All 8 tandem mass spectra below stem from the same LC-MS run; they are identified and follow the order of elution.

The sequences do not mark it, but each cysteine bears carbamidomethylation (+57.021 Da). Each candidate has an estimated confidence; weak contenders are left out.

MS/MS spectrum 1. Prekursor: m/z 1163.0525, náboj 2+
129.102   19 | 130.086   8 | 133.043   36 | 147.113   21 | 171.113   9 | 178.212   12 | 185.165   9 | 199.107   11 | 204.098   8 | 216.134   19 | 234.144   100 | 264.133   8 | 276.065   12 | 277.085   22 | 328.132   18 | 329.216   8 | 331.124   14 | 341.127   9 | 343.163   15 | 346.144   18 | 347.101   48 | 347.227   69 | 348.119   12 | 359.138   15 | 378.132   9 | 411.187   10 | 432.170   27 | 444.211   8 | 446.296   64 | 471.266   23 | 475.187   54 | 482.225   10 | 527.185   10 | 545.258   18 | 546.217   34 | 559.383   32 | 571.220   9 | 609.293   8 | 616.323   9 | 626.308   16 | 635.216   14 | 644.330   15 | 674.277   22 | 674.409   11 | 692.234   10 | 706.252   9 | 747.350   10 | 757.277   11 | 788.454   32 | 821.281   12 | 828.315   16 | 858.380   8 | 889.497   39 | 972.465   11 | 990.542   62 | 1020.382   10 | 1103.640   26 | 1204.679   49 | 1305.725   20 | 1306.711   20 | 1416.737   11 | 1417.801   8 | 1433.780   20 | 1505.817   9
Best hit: ADCPTM[Oxidation]EAQTTLTTNDIVISK 99%
Precursor error: +1.2 ppm
Backbone bonds with an ion: 16 of 20
Measured neutral mass: 2324.090 Da
Assigned peaks: {"y2": 234.144, "y3": 347.227, "y4": 446.296, "y9": 990.542, "int(PTM[Oxidation]E)": 475.187, "y11": 1204.679, "b3": 347.101, "y8": 889.497, "imm C(cam)": 133.043, "y5": 559.383, "y7": 788.454, "int(TTND)": 432.170, "y10": 1103.640, "int(M[Oxidation]E)": 277.085, "int(PTM[Oxidation]EAQ)": 674.277, "y1": 147.113, "y12": 1305.725, "y13": 1433.780, "y1-18": 129.102, "y2-18": 216.134, "int(PTM[Oxidation])": 346.144, "int(PTM[Oxidation]-18)": 328.132, "b8-64": 828.315, "int(CPT)": 359.138, "int(NDI)": 343.163, "int(TND)": 331.124, "int(DC)": 276.065, "b7": 821.281, "y6": 674.409, "b7-64": 757.277, "y13-17": 1416.737, "int(PT)": 199.107, "b5-18": 527.185, "b6": 692.234, "b9": 1020.382, "int(TM[Oxidation]E)": 378.132, "int(CPT-18)": 341.127, "int(PT-28)": 171.113, "y1-17": 130.086, "y3-18": 329.216, "int(TNDI)": 444.211}

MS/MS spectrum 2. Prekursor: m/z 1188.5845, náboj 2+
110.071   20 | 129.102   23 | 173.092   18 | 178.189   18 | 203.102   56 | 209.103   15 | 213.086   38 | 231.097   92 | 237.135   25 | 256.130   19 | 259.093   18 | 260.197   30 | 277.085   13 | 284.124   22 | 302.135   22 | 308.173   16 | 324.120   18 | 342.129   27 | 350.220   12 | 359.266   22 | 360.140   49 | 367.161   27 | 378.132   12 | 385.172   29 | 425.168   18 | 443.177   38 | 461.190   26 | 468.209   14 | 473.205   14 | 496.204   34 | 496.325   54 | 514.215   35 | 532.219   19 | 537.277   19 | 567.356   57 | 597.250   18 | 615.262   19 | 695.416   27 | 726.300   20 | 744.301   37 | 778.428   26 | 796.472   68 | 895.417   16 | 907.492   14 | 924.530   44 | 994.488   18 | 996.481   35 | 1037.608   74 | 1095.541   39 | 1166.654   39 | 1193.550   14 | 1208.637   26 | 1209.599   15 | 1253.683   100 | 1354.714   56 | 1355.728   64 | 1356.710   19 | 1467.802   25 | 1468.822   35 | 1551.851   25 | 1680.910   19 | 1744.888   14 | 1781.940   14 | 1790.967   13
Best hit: TEETATEM[Oxidation]LTSELQTQAHVIK 99%
Precursor error: +0.8 ppm
Backbone bonds with an ion: 16 of 20
Measured neutral mass: 2375.154 Da
Assigned peaks: {"y11": 1253.683, "b2": 231.097, "y9": 1037.608, "y7": 796.472, "y12 isotope": 1355.728, "y5": 567.356, "y12": 1354.714, "a2": 203.102, "y4": 496.325, "b3": 360.140, "y8": 924.530, "y10": 1166.654, "b4-18": 443.177, "b2-18": 213.086, "b7-18": 744.301, "b5-18": 514.215, "y2": 260.197, "y6": 695.416, "b3-18": 342.129, "b4": 461.190, "y13": 1467.802, "int(HV)": 237.135, "y1-18": 129.102, "y3": 359.266, "int(ETA)": 302.135, "int(ETA-18)": 284.124, "imm H": 110.071, "b5": 532.219, "b6-18": 615.262, "int(EE)": 259.093, "int(TA)": 173.092, "int(AHV)": 308.173, "int(AH)": 209.103, "y8-17": 907.492, "int(EM[Oxidation])": 277.085, "int(HVI)": 350.220, "int(TEM[Oxidation])": 378.132}

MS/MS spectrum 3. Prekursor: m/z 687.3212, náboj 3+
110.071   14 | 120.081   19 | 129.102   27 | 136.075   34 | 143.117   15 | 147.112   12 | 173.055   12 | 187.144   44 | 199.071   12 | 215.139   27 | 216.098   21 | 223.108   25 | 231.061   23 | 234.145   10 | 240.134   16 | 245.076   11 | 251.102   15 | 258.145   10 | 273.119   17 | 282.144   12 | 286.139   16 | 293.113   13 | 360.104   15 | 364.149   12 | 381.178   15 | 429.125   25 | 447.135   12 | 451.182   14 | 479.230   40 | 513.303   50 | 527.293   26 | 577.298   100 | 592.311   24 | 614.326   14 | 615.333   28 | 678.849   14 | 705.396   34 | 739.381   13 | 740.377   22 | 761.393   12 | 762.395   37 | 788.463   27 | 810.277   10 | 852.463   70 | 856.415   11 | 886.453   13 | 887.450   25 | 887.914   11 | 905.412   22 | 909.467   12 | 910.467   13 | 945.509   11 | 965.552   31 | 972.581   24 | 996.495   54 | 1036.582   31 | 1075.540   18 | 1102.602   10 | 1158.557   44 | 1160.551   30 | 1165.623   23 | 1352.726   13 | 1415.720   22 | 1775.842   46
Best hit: DGIDDESYEAIFKPVM[Oxidation]SK 99%
Precursor error: -1.9 ppm
Backbone bonds with an ion: 12 of 17
Measured neutral mass: 2058.942 Da
Assigned peaks: {"y5": 577.298, "y7": 852.463, "y5-64": 513.303, "imm Y": 136.075, "y6": 705.396, "y9": 1036.582, "y8": 965.552, "y1-18": 129.102, "y7-64": 788.463, "y9-64": 972.581, "y10": 1165.623, "y12": 1415.720, "imm F": 120.081, "b3": 286.139, "y3": 381.178, "int(DDE)": 360.104, "int(SYEA)": 451.182, "y1": 147.112, "int(DDES)": 447.135, "y3-17": 364.149, "b2": 173.055, "y15(2+)": 887.914, "a3": 258.145, "y2": 234.145}

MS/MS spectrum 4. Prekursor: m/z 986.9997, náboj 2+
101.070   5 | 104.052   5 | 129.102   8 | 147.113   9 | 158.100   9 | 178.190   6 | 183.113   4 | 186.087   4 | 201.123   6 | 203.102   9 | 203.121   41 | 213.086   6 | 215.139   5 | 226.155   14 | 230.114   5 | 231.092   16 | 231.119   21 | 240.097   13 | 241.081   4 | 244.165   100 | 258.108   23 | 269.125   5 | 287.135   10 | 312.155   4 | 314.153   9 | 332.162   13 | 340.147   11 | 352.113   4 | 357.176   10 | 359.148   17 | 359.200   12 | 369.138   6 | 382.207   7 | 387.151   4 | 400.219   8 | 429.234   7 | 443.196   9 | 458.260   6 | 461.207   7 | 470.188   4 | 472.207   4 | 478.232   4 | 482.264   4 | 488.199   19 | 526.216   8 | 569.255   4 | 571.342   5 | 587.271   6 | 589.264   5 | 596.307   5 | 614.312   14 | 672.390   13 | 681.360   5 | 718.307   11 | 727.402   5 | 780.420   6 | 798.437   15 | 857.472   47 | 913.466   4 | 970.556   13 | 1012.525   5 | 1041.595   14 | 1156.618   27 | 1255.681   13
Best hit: MVTEQEVDAIGQTLVDPK 99%
Precursor error: +1.3 ppm
Backbone bonds with an ion: 14 of 17
Measured neutral mass: 1971.985 Da
Assigned peaks: {"y2": 244.165, "y8": 857.472, "a2": 203.121, "y11": 1156.618, "int(EQ)": 258.108, "b2": 231.119, "int(TEQE)": 488.199, "y2-18": 226.155, "y10": 1041.595, "int(EQ-18)": 240.097, "y6": 672.390, "y9": 970.556, "b3": 332.162, "y12": 1255.681, "b6": 718.307, "int(GQT)": 287.135, "int(QEV)": 357.176, "b3-18": 314.153, "y1": 147.113, "b4-18": 443.196, "y1-18": 129.102, "int(IGQT)": 400.219, "b4": 461.207, "int(TLVD)": 429.234, "int(EQE-18)": 369.138, "int(VT)": 201.123, "int(DP)": 213.086, "y4": 458.260, "imm M": 104.052, "int(TL)": 215.139, "b5": 589.264, "imm Q": 101.070, "y5": 571.342, "int(QT)": 230.114, "int(GQT-18)": 269.125, "int(QEVD)": 472.207, "int(VDP)": 312.155, "int(GQ)": 186.087, "int(VT-18)": 183.113, "int(EQE)": 387.151}

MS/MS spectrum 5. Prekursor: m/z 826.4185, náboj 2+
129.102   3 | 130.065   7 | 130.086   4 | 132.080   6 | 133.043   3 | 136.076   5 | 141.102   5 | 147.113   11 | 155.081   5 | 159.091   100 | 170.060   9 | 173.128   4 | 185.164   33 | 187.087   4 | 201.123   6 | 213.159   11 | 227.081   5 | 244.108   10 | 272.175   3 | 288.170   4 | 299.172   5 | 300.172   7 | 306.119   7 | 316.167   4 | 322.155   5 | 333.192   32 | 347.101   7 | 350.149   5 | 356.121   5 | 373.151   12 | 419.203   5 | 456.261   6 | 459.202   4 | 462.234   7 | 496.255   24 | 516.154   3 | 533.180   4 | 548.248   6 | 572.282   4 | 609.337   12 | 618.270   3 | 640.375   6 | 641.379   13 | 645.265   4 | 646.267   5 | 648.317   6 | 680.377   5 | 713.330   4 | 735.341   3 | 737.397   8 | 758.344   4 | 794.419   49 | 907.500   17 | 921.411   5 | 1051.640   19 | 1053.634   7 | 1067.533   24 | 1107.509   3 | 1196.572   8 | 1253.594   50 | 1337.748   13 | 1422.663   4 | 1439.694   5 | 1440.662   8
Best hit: VLWGECLGGALYWK 99%
Precursor error: -0.2 ppm
Backbone bonds with an ion: 12 of 13
Measured neutral mass: 1650.822 Da
Assigned peaks: {"imm W": 159.091, "y11": 1253.594, "y7": 794.419, "a2": 185.164, "y2": 333.192, "y9": 1067.533, "y3": 496.255, "y8": 907.500, "y4": 609.337, "int(WGE)": 373.151, "b2": 213.159, "y1": 147.113, "int(WG)": 244.108, "y6": 737.397, "y10": 1196.572, "int(LW)": 300.172, "int(GEC)": 347.101, "b4": 456.261, "int(YW-28)": 322.155, "int(YW)": 350.149, "y5": 680.377, "imm Y": 136.076, "int(LGGA)": 299.172, "int(WGEC)": 533.180, "y12-17": 1422.663, "y2-17": 316.167, "y1-17": 130.086, "imm C(cam)": 133.043, "y1-18": 129.102, "int(LW-28)": 272.175}

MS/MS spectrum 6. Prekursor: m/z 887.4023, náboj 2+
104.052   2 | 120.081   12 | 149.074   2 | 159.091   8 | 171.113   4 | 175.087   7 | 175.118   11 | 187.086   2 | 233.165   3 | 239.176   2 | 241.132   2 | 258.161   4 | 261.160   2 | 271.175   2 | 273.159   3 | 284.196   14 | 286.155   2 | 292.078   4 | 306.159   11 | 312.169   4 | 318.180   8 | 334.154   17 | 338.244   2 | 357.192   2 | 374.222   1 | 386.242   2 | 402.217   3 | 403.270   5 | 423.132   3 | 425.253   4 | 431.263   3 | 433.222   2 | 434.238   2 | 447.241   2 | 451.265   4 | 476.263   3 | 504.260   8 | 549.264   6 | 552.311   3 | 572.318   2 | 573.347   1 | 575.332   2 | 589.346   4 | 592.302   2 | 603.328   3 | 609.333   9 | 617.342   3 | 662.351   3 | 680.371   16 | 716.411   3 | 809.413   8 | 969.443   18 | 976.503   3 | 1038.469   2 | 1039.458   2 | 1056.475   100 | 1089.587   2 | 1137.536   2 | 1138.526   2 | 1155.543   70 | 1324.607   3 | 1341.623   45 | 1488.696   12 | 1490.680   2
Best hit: MCFDMLNSLISNNSK 90%
Precursor error: +0.3 ppm
Backbone bonds with an ion: 5 of 14
Measured neutral mass: 1772.790 Da
Assigned peaks: {"imm F": 120.081, "y5": 549.264, "b2": 292.078, "y6": 662.351, "y9": 976.503, "y10": 1089.587, "imm M": 104.052}

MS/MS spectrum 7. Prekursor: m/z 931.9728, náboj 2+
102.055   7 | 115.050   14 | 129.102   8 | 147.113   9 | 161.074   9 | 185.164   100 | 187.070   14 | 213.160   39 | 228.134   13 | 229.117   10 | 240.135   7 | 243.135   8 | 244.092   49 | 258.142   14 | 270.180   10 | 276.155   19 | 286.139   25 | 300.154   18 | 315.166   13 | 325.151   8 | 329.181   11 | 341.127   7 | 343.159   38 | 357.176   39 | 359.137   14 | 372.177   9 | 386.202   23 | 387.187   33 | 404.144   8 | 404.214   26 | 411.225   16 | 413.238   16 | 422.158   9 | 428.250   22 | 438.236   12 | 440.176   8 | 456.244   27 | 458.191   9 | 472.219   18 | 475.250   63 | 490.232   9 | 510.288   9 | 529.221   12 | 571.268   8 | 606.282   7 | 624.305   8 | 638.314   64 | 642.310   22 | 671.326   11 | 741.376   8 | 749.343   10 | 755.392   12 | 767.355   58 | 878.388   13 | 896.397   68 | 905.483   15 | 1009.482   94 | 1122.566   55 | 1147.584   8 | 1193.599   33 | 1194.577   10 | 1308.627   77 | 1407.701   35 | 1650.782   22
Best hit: VLGGEVDALLEEYAQEK 99%
Precursor error: +0.1 ppm
Backbone bonds with an ion: 14 of 16
Measured neutral mass: 1861.931 Da
Assigned peaks: {"a2": 185.164, "y8": 1009.482, "y11": 1308.627, "y7": 896.397, "y5": 638.314, "y4": 475.250, "y6": 767.355, "y9": 1122.566, "int(GGE)": 244.092, "b2": 213.160, "int(LGGE)": 357.176, "int(GGEV)": 343.159, "y12": 1407.701, "y10": 1193.599, "y3-17": 387.187, "b5": 456.244, "y3": 404.214, "int(GEV)": 286.139, "y3-18": 386.202, "a5": 428.250, "y15": 1650.782, "y2": 276.155, "int(DAL)": 300.154, "int(DALL)": 413.238, "int(GE)": 187.070, "y2-18": 258.142, "int(GG)": 115.050, "y7-18": 878.388, "int(LGG)": 228.134, "b5-18": 438.236, "y6-18": 749.343, "b3": 270.180, "int(EV)": 229.117, "int(LEE)": 372.177, "int(EEY)": 422.158, "y1": 147.113, "y1-18": 129.102, "int(LE)": 243.135, "int(EEY-18)": 404.144, "b8": 741.376, "imm E": 102.055}

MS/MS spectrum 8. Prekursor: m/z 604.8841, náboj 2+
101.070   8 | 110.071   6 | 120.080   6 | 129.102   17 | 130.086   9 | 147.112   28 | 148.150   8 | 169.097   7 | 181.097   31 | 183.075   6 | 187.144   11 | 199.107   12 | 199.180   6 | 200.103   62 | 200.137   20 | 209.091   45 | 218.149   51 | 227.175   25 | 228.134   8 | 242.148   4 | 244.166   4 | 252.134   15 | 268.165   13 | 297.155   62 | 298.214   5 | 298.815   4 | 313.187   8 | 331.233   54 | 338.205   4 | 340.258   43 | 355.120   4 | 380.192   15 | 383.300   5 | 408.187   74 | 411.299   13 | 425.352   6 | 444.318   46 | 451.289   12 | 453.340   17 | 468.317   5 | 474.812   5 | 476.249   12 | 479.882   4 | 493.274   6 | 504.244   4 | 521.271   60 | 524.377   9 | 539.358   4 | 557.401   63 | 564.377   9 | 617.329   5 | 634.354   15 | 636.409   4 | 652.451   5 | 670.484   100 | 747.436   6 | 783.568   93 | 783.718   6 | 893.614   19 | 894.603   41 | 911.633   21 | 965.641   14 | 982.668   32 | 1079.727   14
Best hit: EPAQLLLLLAK 99%
Precursor error: -0.3 ppm
Backbone bonds with an ion: 10 of 10
Measured neutral mass: 1207.754 Da
Assigned peaks: {"y6": 670.484, "y7": 783.568, "b4-18": 408.187, "y5": 557.401, "int(PAQ)": 297.155, "int(AQ)": 200.103, "b5-18": 521.271, "y3": 331.233, "y2": 218.149, "y4": 444.318, "b2-18": 209.091, "int(LLL)": 340.258, "y8-17": 894.603, "y9": 982.668, "y1": 147.112, "int(LL)": 227.175, "y8": 911.633, "y2-18": 200.137, "int(LLLL)": 453.340, "y1-18": 129.102, "b6-18": 634.354, "y9-17": 965.641, "y10": 1079.727, "int(LLLA)": 411.299, "a2": 199.107, "y1-17": 130.086, "imm Q": 101.070, "int(AQL)": 313.187, "int(PA)": 169.097, "b7-18": 747.436, "int(LL-28)": 199.180, "int(QLLL)": 468.317, "int(LLA)": 298.214, "int(QL)": 242.148, "int(PAQLLL)": 636.409}

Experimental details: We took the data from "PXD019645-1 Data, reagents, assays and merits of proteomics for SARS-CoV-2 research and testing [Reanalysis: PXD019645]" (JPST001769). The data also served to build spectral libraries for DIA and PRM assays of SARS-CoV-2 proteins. Proteolysis was carried out with trypsin. Mass spectrometer: Orbitrap Fusion Lumos.